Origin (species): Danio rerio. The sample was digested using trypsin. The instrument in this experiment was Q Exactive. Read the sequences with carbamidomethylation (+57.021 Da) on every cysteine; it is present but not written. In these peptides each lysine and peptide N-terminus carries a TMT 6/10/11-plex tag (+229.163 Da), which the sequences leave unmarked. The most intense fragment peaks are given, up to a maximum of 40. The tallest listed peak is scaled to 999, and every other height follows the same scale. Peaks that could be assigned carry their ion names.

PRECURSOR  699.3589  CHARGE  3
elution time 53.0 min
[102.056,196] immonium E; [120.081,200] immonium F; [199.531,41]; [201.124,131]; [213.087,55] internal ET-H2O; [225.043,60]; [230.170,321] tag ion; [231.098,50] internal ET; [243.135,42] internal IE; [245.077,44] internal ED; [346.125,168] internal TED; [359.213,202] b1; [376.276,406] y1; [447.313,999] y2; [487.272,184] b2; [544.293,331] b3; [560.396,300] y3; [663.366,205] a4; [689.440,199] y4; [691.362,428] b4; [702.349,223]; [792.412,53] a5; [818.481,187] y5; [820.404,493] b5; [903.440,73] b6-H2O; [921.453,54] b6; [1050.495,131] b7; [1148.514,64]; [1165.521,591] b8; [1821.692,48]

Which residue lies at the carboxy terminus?
Lysine, written K.

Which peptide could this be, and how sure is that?
EQGFETEDIEEIAK (confidence 0.99)